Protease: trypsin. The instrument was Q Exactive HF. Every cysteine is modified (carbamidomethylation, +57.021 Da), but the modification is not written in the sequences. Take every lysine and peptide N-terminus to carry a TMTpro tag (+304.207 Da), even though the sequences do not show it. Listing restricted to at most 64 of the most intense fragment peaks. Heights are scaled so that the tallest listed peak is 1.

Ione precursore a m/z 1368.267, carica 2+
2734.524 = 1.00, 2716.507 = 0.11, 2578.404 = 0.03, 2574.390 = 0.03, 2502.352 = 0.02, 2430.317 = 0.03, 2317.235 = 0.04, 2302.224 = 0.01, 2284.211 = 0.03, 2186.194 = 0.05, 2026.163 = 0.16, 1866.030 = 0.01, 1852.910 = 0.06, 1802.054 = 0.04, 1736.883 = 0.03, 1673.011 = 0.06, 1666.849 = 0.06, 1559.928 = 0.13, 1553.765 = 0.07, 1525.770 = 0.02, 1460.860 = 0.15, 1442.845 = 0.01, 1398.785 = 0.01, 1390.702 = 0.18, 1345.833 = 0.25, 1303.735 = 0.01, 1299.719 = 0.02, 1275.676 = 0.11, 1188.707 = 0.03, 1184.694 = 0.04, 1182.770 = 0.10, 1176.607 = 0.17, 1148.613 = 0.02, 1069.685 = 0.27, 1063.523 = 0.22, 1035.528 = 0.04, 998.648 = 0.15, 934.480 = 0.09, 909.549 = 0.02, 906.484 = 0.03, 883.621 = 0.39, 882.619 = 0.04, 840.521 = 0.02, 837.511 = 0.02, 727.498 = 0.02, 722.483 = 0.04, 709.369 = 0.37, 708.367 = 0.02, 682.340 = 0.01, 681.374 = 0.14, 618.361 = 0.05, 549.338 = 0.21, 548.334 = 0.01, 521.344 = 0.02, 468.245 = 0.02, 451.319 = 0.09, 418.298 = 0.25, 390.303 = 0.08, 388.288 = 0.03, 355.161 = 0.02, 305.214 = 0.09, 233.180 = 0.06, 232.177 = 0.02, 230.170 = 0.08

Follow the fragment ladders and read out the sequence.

The precursor m/z of 1368.267 at charge 2+ translates to a neutral mass of 2734.519 Da.

y ladder (C-terminus first), start = water + proton (19.018):
y1 451.319: +432.301 = K(+304.21)
y2 883.621: +432.302 = K(+304.21)
y3 998.648: +115.027 = D
y4 1069.685: +71.037 = A
y5 1182.770: +113.085 = L/I
y6 1345.833: +163.063 = Y
y7 1460.860: +115.027 = D
y8 1559.928: +99.068 = V
y9 1673.011: +113.083 = L/I
y10 1802.054: +129.043 = E
MH+ exceeds the last y ion by 933.47, corresponding to an open gap

b series, read from the N-terminus, starting from a proton (1.007):
b1 418.298: +417.291 = L/I with the terminal +304.21
b2 549.338: +131.040 = M
b3 709.369: +160.031 = C(+57.02)
b5 934.480: +225.111 = perhaps P + Q (order unknown)
b6 1063.523: +129.043 = E
b7 1176.607: +113.084 = L/I
b8 1275.676: +99.069 = V
b9 1390.702: +115.026 = D
b10 1553.765: +163.063 = Y
b11 1666.849: +113.084 = L/I
b(n) 1852.910: +186.061 = perhaps W, or A + D, or E + G (order unknown)
From the final b ion to the full peptide (MH+, water subtracted): 864.61 = possibly K(+304.21) + K(+304.21)

From these steps alone: LMC[225.111]ELVDYLADKK. Any L could be I.

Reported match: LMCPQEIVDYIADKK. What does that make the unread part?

Gap 225.111 -> PQ (225.111)
Peptide mass: 2734.522 Da (calculated).

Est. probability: 99%
Ion assignments:
305.214,cleaved tag
355.161,internal-PQE
390.303,a1
418.298,b1
451.319,y1
468.245,internal-PQEI
521.344,a2
548.334,internal-DK
549.338,b2
681.374,a3
682.340,internal-PQEIVD
709.369,b3
883.621,y2
906.484,a5
934.480,b5
998.648,y3
1035.528,a6
1063.523,b6
1069.685,y4
1148.613,a7
1176.607,b7
1182.770,y5
1275.676,b8
1345.833,y6
1390.702,b9
1442.845,y7-H2O
1460.860,y7
1525.770,a10
1553.765,b10
1559.928,y8
1666.849,b11
1673.011,y9
1802.054,y10
1852.910,b13